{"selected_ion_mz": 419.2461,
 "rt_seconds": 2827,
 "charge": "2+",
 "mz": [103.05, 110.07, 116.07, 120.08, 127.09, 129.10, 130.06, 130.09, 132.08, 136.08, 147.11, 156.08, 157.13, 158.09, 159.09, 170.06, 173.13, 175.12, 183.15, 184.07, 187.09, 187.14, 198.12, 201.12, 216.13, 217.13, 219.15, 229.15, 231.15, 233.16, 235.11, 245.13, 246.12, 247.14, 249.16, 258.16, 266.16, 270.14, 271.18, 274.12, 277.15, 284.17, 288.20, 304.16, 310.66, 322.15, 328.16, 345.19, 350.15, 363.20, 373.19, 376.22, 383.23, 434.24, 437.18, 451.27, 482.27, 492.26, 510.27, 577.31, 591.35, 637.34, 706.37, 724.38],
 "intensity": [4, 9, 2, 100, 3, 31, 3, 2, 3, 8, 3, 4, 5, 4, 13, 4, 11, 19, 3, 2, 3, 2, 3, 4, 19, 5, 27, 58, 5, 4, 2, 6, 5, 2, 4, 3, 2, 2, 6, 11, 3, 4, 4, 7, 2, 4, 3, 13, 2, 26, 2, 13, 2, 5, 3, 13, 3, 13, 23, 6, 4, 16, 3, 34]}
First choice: VFSKFPI
Chance of being right: 0.30
Observed mass: 836.478 Da
Matched peaks: y2 at 229.15; y3 at 376.22; y5 at 591.35; b2 at 247.14; b6-NH3²⁺ at 345.19; a2 at 219.15; internal FSK at 363.20; internal FSKF at 510.27; immonium F at 120.08

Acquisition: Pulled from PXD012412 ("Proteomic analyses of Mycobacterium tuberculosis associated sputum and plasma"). The study's record names Mycobacterium tuberculosis and Homo sapiens. The sample: extract: FASP tryptic digest. Digestion protease: trypsin. The measurements used Q Exactive as the mass spectrometer and HCD for fragmentation.